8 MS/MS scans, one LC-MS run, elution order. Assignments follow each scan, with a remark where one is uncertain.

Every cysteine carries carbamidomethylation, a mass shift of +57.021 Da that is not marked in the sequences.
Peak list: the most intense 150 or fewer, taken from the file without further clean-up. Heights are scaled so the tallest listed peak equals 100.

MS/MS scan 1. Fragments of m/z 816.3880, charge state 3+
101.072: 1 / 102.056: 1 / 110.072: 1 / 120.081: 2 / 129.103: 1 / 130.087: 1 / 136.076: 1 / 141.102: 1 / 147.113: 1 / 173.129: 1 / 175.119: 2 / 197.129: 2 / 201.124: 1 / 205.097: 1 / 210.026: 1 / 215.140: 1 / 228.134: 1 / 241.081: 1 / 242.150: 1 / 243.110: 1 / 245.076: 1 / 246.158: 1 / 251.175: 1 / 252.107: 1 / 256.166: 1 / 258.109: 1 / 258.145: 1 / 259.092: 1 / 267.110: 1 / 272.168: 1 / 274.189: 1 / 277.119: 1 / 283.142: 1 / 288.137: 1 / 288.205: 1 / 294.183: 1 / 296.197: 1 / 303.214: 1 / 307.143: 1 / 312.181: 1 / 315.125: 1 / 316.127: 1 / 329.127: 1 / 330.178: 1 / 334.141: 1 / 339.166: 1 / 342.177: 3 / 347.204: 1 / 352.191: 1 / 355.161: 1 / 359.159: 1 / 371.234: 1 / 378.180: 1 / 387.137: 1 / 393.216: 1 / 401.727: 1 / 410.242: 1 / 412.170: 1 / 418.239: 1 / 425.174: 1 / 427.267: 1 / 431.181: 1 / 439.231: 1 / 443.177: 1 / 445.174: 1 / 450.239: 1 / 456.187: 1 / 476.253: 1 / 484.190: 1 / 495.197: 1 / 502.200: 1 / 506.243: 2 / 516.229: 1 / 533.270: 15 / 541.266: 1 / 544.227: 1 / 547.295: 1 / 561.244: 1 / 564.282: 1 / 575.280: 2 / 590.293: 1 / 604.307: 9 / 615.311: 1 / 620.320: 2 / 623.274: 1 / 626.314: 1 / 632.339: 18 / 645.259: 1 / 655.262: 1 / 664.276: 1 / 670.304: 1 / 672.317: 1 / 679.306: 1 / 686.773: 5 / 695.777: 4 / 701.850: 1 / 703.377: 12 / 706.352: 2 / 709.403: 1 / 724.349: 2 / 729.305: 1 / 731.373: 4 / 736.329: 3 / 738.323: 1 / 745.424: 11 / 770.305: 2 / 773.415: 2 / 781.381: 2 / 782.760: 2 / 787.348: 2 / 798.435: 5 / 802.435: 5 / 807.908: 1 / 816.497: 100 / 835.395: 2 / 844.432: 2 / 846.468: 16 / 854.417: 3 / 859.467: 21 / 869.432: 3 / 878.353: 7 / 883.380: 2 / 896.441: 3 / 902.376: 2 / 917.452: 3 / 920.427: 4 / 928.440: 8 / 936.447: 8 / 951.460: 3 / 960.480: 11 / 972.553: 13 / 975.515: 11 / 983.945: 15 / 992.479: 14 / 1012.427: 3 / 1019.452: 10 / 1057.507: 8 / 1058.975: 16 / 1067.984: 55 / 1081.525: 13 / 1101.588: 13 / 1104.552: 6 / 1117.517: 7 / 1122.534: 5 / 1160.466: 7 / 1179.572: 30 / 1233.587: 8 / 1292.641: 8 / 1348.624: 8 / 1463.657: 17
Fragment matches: 102.056 a1, 110.072 immonium H, 120.081 immonium F, 129.103 y1-H2O, 130.087 y1-NH3, 147.113 y1, 256.166 GVV internal, 258.109 EGA internal, 303.214 y2, 316.127 b3-H2O, 334.141 b3, 352.191 y6++, 393.216 y7-NH3++, 401.727 y7++, 418.239 y3, 445.174 b4-H2O, 495.197 NEHN internal, 502.200 b5-H2O, 604.307 y5, 664.276 b12-H2O++, 703.377 y6, 802.435 y7, 859.467 y8, 928.440 y16++, 960.480 y18-CH4SO++, 972.553 y9, 992.479 y18++, 1101.588 y10
Match: EGFEGAM[Oxidation]NEHNIEIGVVGEDRK as its M+1 isotope
ID confidence: secure
Alternatives: n/a
Matched intensity: 19%; From protein: Proteasome subunit alpha type-2 (BN1205_034070, B9PSG2); Position in protein: 198-219; Precursor neutral mass: 2446.142 Da (M+1 peak)

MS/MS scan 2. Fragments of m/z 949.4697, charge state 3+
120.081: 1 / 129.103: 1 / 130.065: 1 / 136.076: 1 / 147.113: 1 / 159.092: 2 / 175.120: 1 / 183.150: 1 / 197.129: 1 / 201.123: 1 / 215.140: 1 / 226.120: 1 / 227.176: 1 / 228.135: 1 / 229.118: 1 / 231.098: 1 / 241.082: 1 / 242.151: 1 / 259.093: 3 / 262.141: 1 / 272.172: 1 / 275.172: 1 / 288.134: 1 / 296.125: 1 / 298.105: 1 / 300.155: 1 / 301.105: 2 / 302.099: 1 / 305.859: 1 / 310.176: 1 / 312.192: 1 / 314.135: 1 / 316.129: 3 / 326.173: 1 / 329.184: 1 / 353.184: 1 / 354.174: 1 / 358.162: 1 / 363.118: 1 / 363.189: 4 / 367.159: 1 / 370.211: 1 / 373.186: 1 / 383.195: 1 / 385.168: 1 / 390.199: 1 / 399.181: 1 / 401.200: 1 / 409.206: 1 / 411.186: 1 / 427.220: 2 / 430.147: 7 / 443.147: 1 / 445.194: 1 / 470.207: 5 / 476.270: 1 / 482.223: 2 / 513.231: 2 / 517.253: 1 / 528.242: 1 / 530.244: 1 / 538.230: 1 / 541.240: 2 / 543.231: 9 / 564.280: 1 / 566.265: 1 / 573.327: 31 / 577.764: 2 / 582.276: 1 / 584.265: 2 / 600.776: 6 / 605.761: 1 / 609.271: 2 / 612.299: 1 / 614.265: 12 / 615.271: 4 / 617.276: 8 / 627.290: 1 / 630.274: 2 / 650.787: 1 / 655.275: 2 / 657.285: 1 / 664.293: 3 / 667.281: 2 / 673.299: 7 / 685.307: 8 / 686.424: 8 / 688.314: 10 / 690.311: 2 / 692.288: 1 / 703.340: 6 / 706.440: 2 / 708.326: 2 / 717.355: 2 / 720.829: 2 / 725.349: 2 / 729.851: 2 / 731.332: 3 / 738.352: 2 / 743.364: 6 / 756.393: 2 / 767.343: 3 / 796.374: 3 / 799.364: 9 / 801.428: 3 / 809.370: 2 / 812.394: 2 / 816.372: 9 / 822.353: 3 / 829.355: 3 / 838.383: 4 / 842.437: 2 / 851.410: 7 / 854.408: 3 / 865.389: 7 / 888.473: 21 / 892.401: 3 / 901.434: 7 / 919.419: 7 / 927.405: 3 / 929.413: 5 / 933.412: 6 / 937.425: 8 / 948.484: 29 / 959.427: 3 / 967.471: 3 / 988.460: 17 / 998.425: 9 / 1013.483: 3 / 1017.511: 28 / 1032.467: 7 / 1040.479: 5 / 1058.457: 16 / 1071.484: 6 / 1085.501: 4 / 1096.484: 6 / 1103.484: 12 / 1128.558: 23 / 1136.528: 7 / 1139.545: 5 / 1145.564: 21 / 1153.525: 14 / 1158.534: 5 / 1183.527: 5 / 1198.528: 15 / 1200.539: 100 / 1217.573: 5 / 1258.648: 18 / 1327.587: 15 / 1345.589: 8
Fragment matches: 129.103 y1-H2O, 147.113 y1, 159.092 immonium W, 262.141 y2, 298.105 b3-H2O, 300.155 GEL internal, 302.099 DGE internal, 312.192 PLT internal, 326.173 DLP internal, 363.189 y3, 370.211 QLQ internal, 411.186 b4-H2O, 427.220 PLTD internal, 445.194 ESDL internal, 476.270 y4, 482.223 b5-H2O, 564.280 y10-H2O++, 573.327 y5, 614.265 b11-NH3++, 664.293 b12-H2O++, 673.299 b12++, 720.829 b13-H2O++, 725.349 b7-H2O, 729.851 b13++, 743.364 b7, 801.428 y7, 888.473 y8, 929.413 b9, 1013.483 b18-H2O++, 1017.511 y9, 1058.457 b10, 1071.484 b19-NH3++, 1128.558 y10-NH3, 1136.528 b20++, 1145.564 y10, 1258.648 y11, 1327.587 b12-H2O, 1345.589 b12
Match: EGELAKDGEEWTLQLQESDLPLTDK as its M+2 isotope
ID confidence: probable
Alternatives: n/a
Matched intensity: 35%; Precursor neutral mass: 2845.387 Da (M+2 peak)

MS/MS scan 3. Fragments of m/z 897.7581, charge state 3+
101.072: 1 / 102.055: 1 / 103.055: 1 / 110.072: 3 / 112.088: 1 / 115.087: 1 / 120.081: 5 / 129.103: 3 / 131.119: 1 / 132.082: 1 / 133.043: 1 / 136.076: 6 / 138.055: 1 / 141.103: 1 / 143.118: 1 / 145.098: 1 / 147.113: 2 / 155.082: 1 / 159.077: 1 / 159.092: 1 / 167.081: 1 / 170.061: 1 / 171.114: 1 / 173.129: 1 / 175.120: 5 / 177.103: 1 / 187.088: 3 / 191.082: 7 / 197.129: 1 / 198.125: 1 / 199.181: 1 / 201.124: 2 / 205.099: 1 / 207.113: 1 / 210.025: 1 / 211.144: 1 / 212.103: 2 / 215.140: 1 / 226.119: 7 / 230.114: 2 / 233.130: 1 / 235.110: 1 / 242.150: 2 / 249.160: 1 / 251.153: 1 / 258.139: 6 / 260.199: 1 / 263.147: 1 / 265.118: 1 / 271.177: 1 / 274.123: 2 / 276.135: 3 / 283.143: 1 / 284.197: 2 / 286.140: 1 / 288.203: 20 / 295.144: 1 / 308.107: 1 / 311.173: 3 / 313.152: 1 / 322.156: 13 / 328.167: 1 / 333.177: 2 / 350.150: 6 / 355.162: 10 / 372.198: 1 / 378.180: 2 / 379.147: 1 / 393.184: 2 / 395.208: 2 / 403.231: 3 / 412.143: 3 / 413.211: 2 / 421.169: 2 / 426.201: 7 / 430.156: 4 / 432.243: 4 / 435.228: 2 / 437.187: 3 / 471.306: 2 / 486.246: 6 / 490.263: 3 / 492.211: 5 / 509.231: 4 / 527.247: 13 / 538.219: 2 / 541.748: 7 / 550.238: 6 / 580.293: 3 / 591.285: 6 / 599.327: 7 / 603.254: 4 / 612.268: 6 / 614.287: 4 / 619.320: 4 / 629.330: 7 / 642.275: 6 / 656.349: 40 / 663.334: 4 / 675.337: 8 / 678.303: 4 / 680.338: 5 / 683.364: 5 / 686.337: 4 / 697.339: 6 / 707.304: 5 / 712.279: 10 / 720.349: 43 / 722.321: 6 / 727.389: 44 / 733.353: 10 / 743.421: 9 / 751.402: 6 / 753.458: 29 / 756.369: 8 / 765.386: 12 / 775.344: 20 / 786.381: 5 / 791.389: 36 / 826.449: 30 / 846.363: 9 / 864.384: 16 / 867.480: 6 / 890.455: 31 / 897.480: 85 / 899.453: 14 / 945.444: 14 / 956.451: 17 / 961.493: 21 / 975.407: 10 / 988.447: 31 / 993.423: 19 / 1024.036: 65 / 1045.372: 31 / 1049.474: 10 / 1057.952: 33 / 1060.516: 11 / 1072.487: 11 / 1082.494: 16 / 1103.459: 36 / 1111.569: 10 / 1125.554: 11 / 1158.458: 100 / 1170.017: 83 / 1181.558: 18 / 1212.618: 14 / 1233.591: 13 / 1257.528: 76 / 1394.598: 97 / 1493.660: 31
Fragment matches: 102.055 immonium E, 112.088 immonium R-NH3, 120.081 immonium F, 133.043 immonium C(cam), 136.076 immonium Y, 175.120 y1, 177.103 a2, 187.088 b2-H2O, 205.099 b2, 276.135 b3, 322.156 y2, 372.198 y3-CH4SO, 486.246 y4-CH4SO, 550.238 y4, 599.327 y5-CH4SO, 656.349 y6-CH4SO, 663.334 y5, 712.279 b6, 720.349 y6, 727.389 y7-CH4SO, 791.389 y7, 890.455 y8, 899.453 y17-NH3++, 961.493 y9, 1103.459 b9
Match: GFAFCEYLDPNVTDVAVAGLNNM[Oxidation]R as its M+2 isotope
ID confidence: probable
Alternatives: n/a
Matched intensity: 21%; From protein: RNA binding motif-containing protein (BN1205_084980, A0A0F7V4G5); Position in protein: 371-394; Precursor neutral mass: 2690.252 Da (M+2 peak)

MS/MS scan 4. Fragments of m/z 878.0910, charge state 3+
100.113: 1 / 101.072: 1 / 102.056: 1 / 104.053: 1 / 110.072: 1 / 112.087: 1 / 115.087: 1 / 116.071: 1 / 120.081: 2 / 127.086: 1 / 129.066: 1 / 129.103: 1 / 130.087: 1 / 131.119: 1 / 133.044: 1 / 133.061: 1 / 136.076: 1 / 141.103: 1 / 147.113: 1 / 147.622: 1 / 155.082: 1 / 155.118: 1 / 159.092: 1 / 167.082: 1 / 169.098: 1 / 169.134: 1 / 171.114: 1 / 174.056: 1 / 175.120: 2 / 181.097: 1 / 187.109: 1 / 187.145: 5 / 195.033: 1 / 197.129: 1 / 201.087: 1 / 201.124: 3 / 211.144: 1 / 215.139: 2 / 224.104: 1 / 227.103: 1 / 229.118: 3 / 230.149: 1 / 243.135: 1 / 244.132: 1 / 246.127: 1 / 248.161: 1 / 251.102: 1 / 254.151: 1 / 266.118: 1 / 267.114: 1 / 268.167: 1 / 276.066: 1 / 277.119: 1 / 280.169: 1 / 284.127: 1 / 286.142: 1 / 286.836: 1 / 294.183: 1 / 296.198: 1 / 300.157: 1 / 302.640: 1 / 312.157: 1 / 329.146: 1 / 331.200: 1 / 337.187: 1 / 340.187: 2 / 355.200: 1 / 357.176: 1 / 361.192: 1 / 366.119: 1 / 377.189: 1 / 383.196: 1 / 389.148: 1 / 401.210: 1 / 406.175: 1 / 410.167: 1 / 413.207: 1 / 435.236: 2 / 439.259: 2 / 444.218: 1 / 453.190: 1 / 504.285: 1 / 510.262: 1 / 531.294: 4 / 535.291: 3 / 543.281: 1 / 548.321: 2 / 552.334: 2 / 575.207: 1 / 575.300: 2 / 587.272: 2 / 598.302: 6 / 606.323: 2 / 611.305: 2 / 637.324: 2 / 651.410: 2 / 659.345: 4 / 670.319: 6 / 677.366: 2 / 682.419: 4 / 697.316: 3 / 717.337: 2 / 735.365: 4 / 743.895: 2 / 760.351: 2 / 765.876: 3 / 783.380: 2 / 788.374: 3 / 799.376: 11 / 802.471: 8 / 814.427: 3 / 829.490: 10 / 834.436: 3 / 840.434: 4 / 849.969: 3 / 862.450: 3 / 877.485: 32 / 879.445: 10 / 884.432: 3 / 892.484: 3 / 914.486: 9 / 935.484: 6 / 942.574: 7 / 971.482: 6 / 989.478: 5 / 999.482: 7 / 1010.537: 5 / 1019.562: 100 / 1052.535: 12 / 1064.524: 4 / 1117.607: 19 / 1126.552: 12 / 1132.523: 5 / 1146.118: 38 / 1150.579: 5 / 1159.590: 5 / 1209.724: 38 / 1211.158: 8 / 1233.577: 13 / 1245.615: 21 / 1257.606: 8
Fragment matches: 101.072 immonium Q, 102.056 immonium E, 104.053 immonium M, 110.072 immonium H, 120.081 immonium F, 129.103 y1-H2O, 130.087 y1-NH3, 147.113 y1, 159.092 immonium W, 201.124 a2, 229.118 b2, 300.157 b3, 598.302 y4, 717.337 y11++, 765.876 y12++, 840.434 y6, 971.482 y7, 1233.577 y9
Match: DIAEQMDVPTPSIDFMIEWHQK as its M+2 isotope
ID confidence: favoured
Alternatives: n/a
Precursor neutral mass: 2631.251 Da (M+2 peak)

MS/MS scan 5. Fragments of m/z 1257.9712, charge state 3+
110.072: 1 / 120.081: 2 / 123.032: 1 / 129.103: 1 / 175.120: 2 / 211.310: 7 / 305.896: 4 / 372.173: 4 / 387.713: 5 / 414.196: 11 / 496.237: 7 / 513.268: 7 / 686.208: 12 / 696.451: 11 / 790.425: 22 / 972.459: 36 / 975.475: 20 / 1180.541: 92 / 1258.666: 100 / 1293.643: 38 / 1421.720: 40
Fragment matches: 110.072 immonium H, 120.081 immonium F, 175.120 y1, 414.196 b4, 496.237 b5-NH3, 513.268 b5, 790.425 y7, 1180.541 y10, 1293.643 y11
Match: LANDVKLEELAANTHGFVGADLAQLCTEAALSCIR as its M+1 isotope
ID confidence: uncertain
Alternatives: n/a
Precursor neutral mass: 3770.892 Da (M+1 peak)

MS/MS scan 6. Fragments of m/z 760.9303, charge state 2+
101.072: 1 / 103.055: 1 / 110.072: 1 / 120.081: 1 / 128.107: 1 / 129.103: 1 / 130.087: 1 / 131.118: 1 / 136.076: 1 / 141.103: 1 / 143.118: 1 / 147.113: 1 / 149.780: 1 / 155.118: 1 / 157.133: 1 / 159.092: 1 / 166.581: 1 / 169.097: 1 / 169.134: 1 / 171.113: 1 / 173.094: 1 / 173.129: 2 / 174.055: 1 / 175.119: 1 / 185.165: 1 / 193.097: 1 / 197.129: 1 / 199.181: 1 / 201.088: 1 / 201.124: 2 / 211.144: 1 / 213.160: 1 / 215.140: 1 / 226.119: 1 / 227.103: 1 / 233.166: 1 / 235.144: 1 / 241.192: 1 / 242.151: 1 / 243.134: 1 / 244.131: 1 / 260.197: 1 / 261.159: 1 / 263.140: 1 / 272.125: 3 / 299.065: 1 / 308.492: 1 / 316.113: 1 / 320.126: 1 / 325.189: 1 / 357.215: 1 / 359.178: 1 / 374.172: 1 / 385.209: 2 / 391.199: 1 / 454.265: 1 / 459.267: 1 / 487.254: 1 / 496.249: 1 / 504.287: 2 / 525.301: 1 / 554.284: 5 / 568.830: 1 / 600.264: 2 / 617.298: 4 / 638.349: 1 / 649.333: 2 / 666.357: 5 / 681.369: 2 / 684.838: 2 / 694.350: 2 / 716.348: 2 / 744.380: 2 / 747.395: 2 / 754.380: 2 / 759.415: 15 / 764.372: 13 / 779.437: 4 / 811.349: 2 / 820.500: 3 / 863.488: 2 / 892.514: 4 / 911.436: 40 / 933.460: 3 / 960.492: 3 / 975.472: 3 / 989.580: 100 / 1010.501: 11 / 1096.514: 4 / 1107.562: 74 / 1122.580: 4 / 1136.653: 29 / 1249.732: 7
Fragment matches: 120.081 immonium F, 136.076 immonium Y, 143.118 LG-CO internal, 171.113 LG internal, 175.119 y1, 185.165 VL-CO internal, 211.144 PI internal, 213.160 VL internal, 233.166 LF-CO internal, 244.131 a3, 261.159 LF internal, 272.125 b3, 357.215 a4, 385.209 b4, 496.249 y4, 568.830 y10++, 649.333 y6-NH3, 666.357 y6, 779.437 y7, 989.580 y9, 1136.653 y10, 1249.732 y11
Match: N[Deamidated]GVLFPILGLGTYR
ID confidence: probable
Alternatives: n/a
Matched intensity: 41%; From protein: Aldo/keto reductase family oxidoreductase,putative (BN1205_021270, B6KDS0); Position in protein: 236-249; Precursor neutral mass: 1519.846 Da

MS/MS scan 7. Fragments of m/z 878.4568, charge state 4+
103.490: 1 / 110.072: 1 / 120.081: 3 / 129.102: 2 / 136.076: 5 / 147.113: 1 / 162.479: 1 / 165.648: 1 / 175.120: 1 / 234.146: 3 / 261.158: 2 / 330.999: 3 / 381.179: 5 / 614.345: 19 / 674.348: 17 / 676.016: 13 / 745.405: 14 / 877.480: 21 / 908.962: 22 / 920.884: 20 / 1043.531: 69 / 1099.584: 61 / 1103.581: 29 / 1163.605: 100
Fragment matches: 110.072 immonium H, 120.081 immonium F, 129.102 y1-H2O, 136.076 immonium Y, 147.113 y1, 234.146 y2, 381.179 y3, 614.345 b6, 908.962 y17++, 1043.531 y20++, 1163.605 y11
Match: TTQLGITFASGYLAGVICAVVSHPADTLVSVM[Oxidation]SK as its M+1 isotope
ID confidence: uncertain
Alternatives: n/a
Precursor neutral mass: 3509.798 Da (M+1 peak)

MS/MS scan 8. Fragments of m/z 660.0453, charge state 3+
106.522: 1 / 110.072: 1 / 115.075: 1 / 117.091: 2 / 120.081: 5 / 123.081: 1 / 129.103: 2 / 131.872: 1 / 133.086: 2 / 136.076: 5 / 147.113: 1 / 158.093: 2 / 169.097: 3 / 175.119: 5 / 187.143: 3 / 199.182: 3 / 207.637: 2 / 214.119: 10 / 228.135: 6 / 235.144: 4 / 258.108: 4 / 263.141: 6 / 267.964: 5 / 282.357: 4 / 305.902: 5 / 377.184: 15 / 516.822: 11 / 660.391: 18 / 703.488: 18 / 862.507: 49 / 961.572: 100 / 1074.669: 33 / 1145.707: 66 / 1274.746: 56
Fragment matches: 120.081 immonium F, 136.076 immonium Y, 158.093 y1-NH3, 175.119 y1, 214.119 b2, 228.135 VQ internal, 235.144 YV-CO internal, 258.108 QE internal, 263.141 YV internal, 377.184 b3, 862.507 y7, 961.572 y8, 1074.669 y9, 1145.707 y10, 1274.746 y11
Match: VNYVVQEAIVAIKDIFR as its M+1 isotope
ID confidence: secure
Alternatives: n/a
Matched intensity: 81%; From protein: AP complex subunit beta (BN1205_090420, B9QK09); Position in protein: 405-421; Precursor neutral mass: 1977.114 Da (M+1 peak)

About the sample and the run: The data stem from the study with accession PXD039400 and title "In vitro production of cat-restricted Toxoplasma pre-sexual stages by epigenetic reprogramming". Species listed for the study: Homo sapiens and Toxoplasma gondii RH. The sample: strain: RH AP2XII-1 mAID / AP2XI-2 mAID; material: infected human foreskin fibroblast cells; genotype: AP2XII-1 and AP2XI-2 conditional double knockdown (auxin-inducible degron); treatment: indole-3-acetic acid (AP2 depletion); time: 48 h; medium: DMEM with 10% fetal bovine serum. Cleaved with trypsin. What were the spectra measured on? Q Exactive HF.